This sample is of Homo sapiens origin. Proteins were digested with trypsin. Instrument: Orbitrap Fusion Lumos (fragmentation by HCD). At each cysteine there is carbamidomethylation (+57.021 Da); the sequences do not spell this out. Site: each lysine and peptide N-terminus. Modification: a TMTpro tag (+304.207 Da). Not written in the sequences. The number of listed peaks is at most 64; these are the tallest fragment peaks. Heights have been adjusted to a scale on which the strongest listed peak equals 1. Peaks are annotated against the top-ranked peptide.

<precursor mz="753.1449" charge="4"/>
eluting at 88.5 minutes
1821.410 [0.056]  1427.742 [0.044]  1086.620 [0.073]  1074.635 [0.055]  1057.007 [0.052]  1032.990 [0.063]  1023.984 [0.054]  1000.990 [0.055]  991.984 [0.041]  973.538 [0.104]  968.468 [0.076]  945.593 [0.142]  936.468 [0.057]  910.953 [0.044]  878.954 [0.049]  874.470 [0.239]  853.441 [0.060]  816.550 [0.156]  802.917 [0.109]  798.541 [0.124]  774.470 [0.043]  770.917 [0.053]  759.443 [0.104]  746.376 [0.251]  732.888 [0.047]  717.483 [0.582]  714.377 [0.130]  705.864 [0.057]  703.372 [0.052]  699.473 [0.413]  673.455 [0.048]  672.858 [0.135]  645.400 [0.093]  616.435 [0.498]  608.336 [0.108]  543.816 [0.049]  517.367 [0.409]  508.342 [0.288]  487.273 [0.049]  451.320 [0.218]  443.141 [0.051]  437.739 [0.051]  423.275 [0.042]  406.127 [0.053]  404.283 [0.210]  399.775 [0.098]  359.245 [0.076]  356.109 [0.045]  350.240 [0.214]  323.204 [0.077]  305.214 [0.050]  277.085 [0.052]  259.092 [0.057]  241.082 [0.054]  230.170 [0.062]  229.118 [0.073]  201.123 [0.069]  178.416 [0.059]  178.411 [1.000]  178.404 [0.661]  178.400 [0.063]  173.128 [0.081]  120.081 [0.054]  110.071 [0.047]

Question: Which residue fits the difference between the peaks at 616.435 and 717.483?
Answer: Peak-to-peak difference 101.048; matches threonine (T), residue mass 101.048.

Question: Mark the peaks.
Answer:
451.320,y1
508.342,y2
645.400,y3
323.204,y3²⁺
759.443,y4
874.470,y5
437.739,y5²⁺
973.538,y6
487.273,y6²⁺
1086.620,y7
543.816,y7²⁺
608.336,y8²⁺
672.858,y9²⁺
746.376,y10²⁺
802.917,y11²⁺
853.441,y12²⁺
910.953,y13²⁺
968.468,y14²⁺
1032.990,y15²⁺
404.283,b1
517.367,b2
616.435,b3
717.483,b4
816.550,b5
945.593,b6
1074.635,b7
1427.742,y10-CH4SO
714.377,y10-CH4SO²⁺
770.917,y11-CH4SO²⁺
878.954,y13-CH4SO²⁺
936.468,y14-CH4SO²⁺
1000.990,y15-CH4SO²⁺
1023.984,y15-H2O²⁺
699.473,b4-H2O
798.541,b5-H2O
173.128,internal VT-CO
201.123,internal VT
229.118,internal VE
241.082,internal EE-H2O
259.092,internal EE
277.085,internal M(+15.99)E
406.127,internal M(+15.99)EE
110.071,imm(H)
305.214,cleaved tag

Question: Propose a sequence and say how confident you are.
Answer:
1. VLVTVEEDDTIM(+15.99)EELVDNHGK	99%

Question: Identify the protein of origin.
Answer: N-acetylneuraminate-9-phosphate synthase (NANS, Q9NR45), residues 335 to 355.

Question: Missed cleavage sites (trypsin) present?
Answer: It has none.

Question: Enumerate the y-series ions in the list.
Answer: y1, y2, y3, y4, y5, y6, y7, y8, y9, y10, y11, y12, y13, y14 and y15.